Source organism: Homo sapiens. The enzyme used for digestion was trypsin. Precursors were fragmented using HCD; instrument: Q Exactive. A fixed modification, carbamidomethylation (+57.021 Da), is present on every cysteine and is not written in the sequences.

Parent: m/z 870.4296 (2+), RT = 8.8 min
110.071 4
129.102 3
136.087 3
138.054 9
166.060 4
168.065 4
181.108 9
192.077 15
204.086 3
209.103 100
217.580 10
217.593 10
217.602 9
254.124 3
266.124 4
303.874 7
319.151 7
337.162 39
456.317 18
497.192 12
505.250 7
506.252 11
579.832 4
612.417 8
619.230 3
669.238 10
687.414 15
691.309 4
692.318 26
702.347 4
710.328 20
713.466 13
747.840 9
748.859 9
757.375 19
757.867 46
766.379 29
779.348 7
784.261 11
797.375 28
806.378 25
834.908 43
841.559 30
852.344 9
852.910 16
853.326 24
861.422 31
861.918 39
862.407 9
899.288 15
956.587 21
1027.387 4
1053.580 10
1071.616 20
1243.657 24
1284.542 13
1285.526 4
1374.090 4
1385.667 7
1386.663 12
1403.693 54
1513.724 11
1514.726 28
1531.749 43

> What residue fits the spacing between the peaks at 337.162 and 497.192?
Subtraction gives 160.030, which matches the residue mass of cysteine (C) with carbamidomethylation (160.031).

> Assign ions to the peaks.
imm. H	110.071
y(1)-H2O	129.102
a(2)	181.108
b(2)	209.103
int(HQ)	266.124
b(3)-H2O	319.151
b(3)	337.162
y(4)	456.317
b(4)	497.192
y(5)	612.417
b(6)	669.238
y(12)++	702.347
y(6)	713.466
b(13)++	747.840
y(13)-H2O++	757.375
y(13)-NH3++	757.867
y(13)++	766.379
b(7)	784.261
b(14)++	797.375
y(14)++	834.908
y(7)	841.559
parent-H2O++	861.422
parent-NH3++	861.918
b(8)	899.288
y(8)	956.587
b(9)	1027.387
y(9)	1071.616
y(11)	1243.657
b(11)	1284.542
y(12)-NH3	1386.663
y(12)	1403.693
y(13)-NH3	1514.726
y(13)	1531.749

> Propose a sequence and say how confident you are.
AHQCGDDDKTRPLVK
Confidence: near certain, 99%

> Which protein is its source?
Telomerase RNA component interacting RNase (TRIR, Q9BQ61), residues 162 to 176.

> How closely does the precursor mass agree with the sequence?
m/z calculated: 870.4283. Resulting error: +1.5 ppm.